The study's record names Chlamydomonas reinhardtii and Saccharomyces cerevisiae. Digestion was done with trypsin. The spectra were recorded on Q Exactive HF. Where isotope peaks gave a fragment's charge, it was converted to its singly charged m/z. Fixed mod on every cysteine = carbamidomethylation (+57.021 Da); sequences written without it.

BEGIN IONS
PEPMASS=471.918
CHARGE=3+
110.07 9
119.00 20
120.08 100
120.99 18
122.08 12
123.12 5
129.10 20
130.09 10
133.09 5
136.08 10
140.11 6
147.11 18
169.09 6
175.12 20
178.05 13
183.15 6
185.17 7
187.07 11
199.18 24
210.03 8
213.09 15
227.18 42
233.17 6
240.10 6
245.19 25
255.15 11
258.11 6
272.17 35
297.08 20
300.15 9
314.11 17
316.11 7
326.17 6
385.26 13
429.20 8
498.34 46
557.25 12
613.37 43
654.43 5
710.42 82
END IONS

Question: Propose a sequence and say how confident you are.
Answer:
1. LGEEQFPDLIPR	very strong, 99%

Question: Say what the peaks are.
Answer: 120.08 immonium F; 175.12 y1; 187.07 GE internal; 199.18 LI-28 internal; 213.09 PD internal; 227.18 LI internal; 240.10 EQ-18 internal; 255.15 y2-17; 258.11 EQ internal; 272.17 y2; 300.15 b3; 316.11 GEE internal; 326.17 PDL internal; 385.26 y3; 429.20 b4; 498.34 y4; 557.25 b5; 613.37 y5; 710.42 y6

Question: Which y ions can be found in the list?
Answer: y1, y2, y3, y4, y5 and y6.

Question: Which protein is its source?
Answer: eIF-2-alpha kinase activator GCN1 (GCN1, P33892, Saccharomyces cerevisiae), residues 1638 to 1649.

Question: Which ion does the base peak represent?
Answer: m/z 120.08 is identified as immonium F, representing the immonium ion of phenylalanine.